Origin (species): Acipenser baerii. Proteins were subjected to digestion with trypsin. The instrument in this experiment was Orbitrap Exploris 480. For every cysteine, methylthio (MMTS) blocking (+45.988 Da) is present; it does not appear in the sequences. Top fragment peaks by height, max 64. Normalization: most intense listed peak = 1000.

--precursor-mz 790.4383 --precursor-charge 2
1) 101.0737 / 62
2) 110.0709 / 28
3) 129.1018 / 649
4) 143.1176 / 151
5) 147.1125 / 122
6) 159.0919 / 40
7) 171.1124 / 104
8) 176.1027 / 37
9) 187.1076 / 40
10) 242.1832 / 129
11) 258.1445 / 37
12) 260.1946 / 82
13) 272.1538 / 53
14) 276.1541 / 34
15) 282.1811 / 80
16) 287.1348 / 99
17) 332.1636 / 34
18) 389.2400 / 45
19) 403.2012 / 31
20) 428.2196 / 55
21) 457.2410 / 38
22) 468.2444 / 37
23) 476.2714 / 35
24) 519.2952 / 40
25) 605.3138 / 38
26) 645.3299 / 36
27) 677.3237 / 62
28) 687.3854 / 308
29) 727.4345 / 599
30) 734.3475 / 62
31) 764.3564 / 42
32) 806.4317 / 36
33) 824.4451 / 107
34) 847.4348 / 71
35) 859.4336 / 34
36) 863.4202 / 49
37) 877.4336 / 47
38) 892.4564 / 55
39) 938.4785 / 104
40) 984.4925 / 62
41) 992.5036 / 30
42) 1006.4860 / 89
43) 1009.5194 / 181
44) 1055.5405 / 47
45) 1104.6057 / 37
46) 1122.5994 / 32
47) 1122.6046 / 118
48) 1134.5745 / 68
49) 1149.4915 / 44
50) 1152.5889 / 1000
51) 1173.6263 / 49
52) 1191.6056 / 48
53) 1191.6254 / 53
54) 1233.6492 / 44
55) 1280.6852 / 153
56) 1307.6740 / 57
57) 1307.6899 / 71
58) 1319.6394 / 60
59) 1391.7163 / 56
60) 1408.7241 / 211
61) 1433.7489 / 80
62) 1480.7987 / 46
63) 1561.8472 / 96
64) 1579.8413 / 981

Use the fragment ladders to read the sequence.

With m/z 790.4383 and charge 2+, the precursor has a neutral mass of 1578.862 Da.

The y-ion series, read from the C-terminus, with a start of 19.018 (water plus a proton):
y1 147.1125: +128.0947 = K
y2 276.1541: +129.0416 = E
y3 389.2400: +113.0859 = L/I
y4 476.2714: +87.0314 = S
y5 605.3138: +129.0424 = E
y6 734.3475: +129.0337 = E
y7 847.4348: +113.0873 = L/I
y8 984.4925: +137.0577 = H
y9 1055.5405: +71.0480 = A
y10 1152.5889: +97.0484 = P
y11 1280.6852: +128.0963 = K
y13 1480.7987: +200.1135 = a gap that could be L/I + S, or T + V
What is left from the last y ion to MH+: 99.07 = V

b series, N-terminal end first, starting from the mass of a proton (1.007):
b2 187.1076: +186.1003 = a gap that could be S + V
b ion 1104.6057: +917.4981 = a gap that this step does not resolve
b ion 1191.6254: +87.0197 = S
b ion 1433.7489: +242.1235 = a gap that could be E + L/I, or K + N
Delta (MH+ - H2O - last b): 128.11 = K

Joining the ladders at b 187.1076 and y 1480.7987: 87.03 = S
Joining the ladders at b 187.1076 and y 1280.6852: 113.08 = L/I

VSLKPAHIEESLEK is the matched peptide, and its calculated mass is 1578.862 Da. Note that the steps do not separate L from I.

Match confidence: 99%
What each peak is:
y10	1152.5889
y1-H2O	129.1018
y11	1280.6852
y1	147.1125
b13	1433.7489
b3-H2O	282.1811
y7	847.4348
y10-H2O	1134.5745
y6	734.3475
y8	984.4925
internal-PAHIEE	677.3237
b11	1191.6254
b11-H2O	1173.6263
y9	1055.5405
y13	1480.7987
y3	389.2400
b2	187.1076
y5	605.3138
b10	1104.6057
y2-H2O	258.1445
y4	476.2714
y2	276.1541
immonium H	110.0709